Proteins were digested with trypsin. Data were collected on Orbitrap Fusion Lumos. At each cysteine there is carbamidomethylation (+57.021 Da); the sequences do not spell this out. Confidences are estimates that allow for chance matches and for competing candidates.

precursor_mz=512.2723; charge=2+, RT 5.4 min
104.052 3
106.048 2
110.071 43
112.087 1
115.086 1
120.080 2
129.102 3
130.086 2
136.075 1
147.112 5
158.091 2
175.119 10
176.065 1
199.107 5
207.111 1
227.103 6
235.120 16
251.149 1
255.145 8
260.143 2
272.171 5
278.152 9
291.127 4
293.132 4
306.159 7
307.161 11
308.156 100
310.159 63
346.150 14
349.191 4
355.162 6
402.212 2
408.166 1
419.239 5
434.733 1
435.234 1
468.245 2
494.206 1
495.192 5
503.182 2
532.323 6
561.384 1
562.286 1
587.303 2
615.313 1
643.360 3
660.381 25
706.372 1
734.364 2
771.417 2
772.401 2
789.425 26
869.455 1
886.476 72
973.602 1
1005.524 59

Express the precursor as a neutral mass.
The neutral mass is 1022.530 Da, from (m/z − 1.00728) × 2.

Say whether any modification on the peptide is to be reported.
No, none to report.

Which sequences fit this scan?
#1 HPEQIFPR, probability 99%

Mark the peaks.
110.071: H immonium
112.087: R-NH3 immonium
120.080: F immonium
158.091: y1-NH3
175.119: y1
199.107: internal-PE-CO
227.103: internal-PE
235.120: b2
255.145: y2-NH3
272.171: y2
346.150: b3-H2O
355.162: internal-PEQ
402.212: y3-NH3
419.239: y3
434.733: y7-H2O++
468.245: internal-PEQI
532.323: y4
615.313: internal-PEQIF
643.360: y5-NH3
660.381: y5
734.364: b6-H2O
771.417: y6-H2O
772.401: y6-NH3
789.425: y6
869.455: y7-NH3
886.476: y7